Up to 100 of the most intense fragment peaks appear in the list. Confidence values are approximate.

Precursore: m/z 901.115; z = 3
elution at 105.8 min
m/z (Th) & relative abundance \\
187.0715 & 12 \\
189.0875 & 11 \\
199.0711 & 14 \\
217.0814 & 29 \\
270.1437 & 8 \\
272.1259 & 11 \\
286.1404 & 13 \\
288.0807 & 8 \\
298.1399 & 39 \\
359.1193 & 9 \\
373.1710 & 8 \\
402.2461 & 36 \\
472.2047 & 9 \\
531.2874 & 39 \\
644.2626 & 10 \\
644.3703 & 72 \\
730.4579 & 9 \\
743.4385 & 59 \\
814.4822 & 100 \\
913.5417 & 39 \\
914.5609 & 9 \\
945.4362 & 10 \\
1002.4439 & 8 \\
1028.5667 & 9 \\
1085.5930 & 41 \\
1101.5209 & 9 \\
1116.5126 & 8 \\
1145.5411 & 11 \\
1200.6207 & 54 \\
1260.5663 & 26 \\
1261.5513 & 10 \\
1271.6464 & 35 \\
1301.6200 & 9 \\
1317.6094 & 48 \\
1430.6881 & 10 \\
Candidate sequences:
1. DTVGESARETVDGLADGDVAVLENLR [very strong, 99%]
Modified residues: none | Bond coverage: 14 of 25 | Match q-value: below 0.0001 | Neutral mass: 2700.323 Da | Stretches of unproven order: D1-T2, V3-G4, E5-V11, G13-L14, N24-R26
Fragment matches: 187.0715 GE internal, 189.0875 a2, 199.0711 b2-H2O, 217.0814 b2, 272.1259 VDG internal, 286.1404 VGE internal, 288.0807 DGD internal, 298.1399 b3-H2O, 359.1193 ADGD internal, 373.1710 b4, 402.2461 y3, 531.2874 y4, 644.3703 y5, 743.4385 y6, 814.4822 y7, 913.5417 y8, 1028.5667 y9, 1085.5930 y10, 1145.5411 b11, 1200.6207 y11, 1260.5663 b12, 1271.6464 y12

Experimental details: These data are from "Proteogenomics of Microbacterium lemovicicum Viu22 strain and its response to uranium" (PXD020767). The biological material was derived from Microbacterium sp. LEw-1055. Shotgun proteomics of the bacterium Microbacterium lemovicicum Viu22 exposed to 10 µM uranyl nitrate versus an untreated control, sampled at 30 min, 4 h and 24 h. Proteins were identified against a database derived from the strain's complete genome. Recorded for this sample: strain: Viu22. Protease: trypsin. MS/MS acquired on Q Exactive HF.